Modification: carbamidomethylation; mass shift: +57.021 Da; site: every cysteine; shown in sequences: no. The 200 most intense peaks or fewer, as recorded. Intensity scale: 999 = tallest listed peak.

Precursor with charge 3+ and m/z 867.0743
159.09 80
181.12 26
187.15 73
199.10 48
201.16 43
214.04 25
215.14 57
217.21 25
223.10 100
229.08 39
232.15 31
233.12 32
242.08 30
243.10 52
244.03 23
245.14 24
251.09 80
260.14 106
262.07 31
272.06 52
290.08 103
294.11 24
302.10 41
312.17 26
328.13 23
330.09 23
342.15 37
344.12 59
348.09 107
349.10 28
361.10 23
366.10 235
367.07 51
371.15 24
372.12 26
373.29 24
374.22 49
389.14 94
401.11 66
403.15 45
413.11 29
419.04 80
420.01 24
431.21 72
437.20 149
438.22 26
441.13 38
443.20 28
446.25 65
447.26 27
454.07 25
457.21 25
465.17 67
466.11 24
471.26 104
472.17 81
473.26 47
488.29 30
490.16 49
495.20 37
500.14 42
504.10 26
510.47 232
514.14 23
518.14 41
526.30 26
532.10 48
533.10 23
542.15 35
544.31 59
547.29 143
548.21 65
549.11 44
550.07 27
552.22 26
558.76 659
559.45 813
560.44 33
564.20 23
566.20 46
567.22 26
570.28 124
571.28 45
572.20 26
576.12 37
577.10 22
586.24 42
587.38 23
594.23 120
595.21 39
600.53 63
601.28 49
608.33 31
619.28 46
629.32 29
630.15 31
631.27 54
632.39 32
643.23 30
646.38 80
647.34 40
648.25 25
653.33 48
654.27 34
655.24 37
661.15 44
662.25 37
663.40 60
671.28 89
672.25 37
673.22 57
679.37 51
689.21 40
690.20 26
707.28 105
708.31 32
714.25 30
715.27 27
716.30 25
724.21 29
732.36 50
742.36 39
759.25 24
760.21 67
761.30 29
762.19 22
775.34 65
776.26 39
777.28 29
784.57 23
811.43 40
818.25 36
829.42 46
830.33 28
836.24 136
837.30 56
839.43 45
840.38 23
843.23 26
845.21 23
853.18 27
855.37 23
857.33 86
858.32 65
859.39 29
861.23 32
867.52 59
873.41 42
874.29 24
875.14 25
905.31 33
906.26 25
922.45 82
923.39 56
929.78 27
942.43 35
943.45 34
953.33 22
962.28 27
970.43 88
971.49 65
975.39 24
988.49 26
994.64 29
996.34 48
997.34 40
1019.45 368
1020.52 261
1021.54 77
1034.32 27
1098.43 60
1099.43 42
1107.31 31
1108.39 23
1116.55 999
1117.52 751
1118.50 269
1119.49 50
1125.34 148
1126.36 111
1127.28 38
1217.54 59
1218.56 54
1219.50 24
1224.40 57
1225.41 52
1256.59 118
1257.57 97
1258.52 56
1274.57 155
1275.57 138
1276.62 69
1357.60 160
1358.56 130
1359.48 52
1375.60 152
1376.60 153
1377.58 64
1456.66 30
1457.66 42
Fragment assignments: 260.14: y2 +LK | 446.25: y3 +W | 547.29: y4 +T | 646.38: y5 +V | 775.34: y6 +E | 922.45: y7 +F | 1019.45: y8 +P | 510.47: y8++ | 1116.55: y9 +P | 558.76: y9++ | 1217.54: y10 +T | 1274.57: y11 +G | 1375.60: y12 +T | 251.09: b2 +YS | 366.10: b3 +D | 465.17: b4 +V | 594.23: b5 +E | 707.28: b6 +L | 836.24: b7 +E | 996.34: b8 +C | 1125.34: b9 +E | 1224.40: b10 +V | 1256.59: y11-H2O | 1357.60: y12-H2O | 348.09: b3-H2O | 223.10: a2 | 159.09: W immonium | 367.07: b3 13C | 447.26: y3 13C | 466.11: b4 13C | 548.21: y4 13C | 595.21: b5 13C | 647.34: y5 13C | 708.31: b6 13C | 776.26: y6 13C | 837.30: b7 13C | 923.39: y7 13C | 1020.52: y8 13C | 1126.36: b9 13C | 1225.41: b10 13C | 1257.57: y11-H2O 13C | 1275.57: y11 13C | 1358.56: y12-H2O 13C | 1376.60: y12 13C
Plausible peptides: {"YSDVELECEVTGTPPFEVTWLK": "90%"}
Elemental formula: C118H175N25O39S
Theoretical neutral mass: 2598.2200 Da
Precursor mass error: -7.3 ppm
Share of listed intensity explained: 43%
Bonds covered: 19 of 21
Species: Homo sapiens
Order taken from the database: Y1-S2, L21-K22

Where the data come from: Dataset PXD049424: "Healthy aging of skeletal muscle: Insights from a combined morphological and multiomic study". Source species: Homo sapiens. Conditions of this sample: material: skeletal muscle biopsy; clinical group: healthy (no neuromuscular disorder); extract: whole tissue protein lysate, tryptic digest. Cleavage enzyme: trypsin. Note that the data were acquired on Orbitrap Fusion Lumos with HCD fragmentation. Fragment m/z values are accurate only to about 0.5.